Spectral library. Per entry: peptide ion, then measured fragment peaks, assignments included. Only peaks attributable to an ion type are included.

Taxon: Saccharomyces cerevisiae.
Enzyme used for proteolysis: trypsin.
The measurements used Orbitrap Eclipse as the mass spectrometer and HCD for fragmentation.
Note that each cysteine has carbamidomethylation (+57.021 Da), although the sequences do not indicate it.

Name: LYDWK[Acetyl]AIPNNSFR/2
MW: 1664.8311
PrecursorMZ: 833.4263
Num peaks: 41
159.092 9 immonium W
175.120 6 y1
242.151 4 K[Acetyl]A internal
249.161 9 a2
274.120 4 DW-CO internal
277.156 5 b2
279.099 1 YD internal
302.116 3 DW internal
322.189 1 y2
326.147 1 PNN internal
355.236 4 K[Acetyl]AI internal
357.193 6 WK[Acetyl] internal
392.183 14 b3
409.221 2 y3
413.179 1 PNNS internal
428.231 5 WK[Acetyl]A internal
465.178 1 YDW internal
472.221 10 DWK[Acetyl] internal
523.264 2 y4
541.314 1 WK[Acetyl]AI internal
543.258 7 DWK[Acetyl]A internal
550.268 4 a4
578.264 3 b4
620.281 1 y5-NH3
635.285 3 YDWK[Acetyl] internal
637.307 2 y5
716.349 1 y6-H2O
717.334 8 y6-NH3
720.373 1 a5
734.360 100 y6
748.368 3 b5
791.411 2 a6
801.395 1 b6-H2O
819.407 4 b6
830.419 1 y7-NH3
847.444 22 y7
901.458 2 y8-NH3
918.482 53 y8
1088.587 24 y9
1274.668 8 y10
1389.696 9 y11
Certainty: 0.99

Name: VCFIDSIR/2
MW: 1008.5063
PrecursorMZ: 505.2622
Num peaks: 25
120.081 10 immonium F
133.043 4 immonium C(cam)
158.093 1 y1-NH3
175.120 11 y1
201.124 1 SI internal
232.112 13 a2
233.166 3 FI-CO internal
260.107 26 b2
261.161 1 FI internal
271.177 2 y2-NH3
280.113 13 CF-CO internal
288.204 4 y2
308.108 6 CF internal
375.236 19 y3
407.176 3 b3
421.191 2 CFI internal
446.722 4 y7-H2O++
455.727 7 y7++
473.238 2 y4-NH3
490.263 23 y4
603.347 41 y5
733.392 2 y6-NH3
750.415 100 y6
893.419 2 y7-NH3
910.446 29 y7
Certainty: 0.99